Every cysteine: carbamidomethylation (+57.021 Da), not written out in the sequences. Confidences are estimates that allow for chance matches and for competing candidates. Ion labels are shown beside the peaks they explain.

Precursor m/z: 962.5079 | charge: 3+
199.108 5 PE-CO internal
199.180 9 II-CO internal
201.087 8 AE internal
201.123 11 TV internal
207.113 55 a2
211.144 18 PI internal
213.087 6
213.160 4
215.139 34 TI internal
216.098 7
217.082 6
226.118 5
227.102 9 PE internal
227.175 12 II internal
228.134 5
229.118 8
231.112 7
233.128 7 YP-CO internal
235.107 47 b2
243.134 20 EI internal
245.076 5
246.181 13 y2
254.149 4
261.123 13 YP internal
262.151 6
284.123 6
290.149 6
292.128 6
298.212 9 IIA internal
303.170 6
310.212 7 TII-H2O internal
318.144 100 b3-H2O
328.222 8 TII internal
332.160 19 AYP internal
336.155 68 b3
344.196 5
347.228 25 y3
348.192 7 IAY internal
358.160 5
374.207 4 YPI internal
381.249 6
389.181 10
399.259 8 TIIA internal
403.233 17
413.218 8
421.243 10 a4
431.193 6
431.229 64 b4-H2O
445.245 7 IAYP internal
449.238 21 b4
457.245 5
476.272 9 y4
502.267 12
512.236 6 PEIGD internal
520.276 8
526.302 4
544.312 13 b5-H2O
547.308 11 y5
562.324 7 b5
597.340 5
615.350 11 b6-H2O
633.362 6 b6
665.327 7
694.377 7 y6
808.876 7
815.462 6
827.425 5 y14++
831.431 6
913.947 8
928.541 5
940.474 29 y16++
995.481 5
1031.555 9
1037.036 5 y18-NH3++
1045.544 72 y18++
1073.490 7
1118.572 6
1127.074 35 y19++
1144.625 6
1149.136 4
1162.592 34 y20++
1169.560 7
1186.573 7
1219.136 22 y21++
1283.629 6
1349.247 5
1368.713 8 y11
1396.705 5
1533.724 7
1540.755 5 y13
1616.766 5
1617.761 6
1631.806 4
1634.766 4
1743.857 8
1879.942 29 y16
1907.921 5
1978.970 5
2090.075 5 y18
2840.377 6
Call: SFTIIAYPIPEIGDRFEEIFAETVK (high, 99%)
Mods: none
Chemical formula: C136H205N29O40
Calculated monoisotopic mass: 2884.4899 Da
Error: +4.2 ppm
Intensity explained: 74%
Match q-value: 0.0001
Neutral mass: 2884.502 Da
Residues whose order the peaks leave open: S1-F2, P8-I9, P10-E11, G13-D14, R15-I19, V24-K25

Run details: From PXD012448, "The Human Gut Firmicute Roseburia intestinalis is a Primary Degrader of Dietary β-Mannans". Origin (species): Roseburia intestinalis L1-82. Proteins were cut into peptides with trypsin. Spectra from Q Exactive, fragmentation method HCD.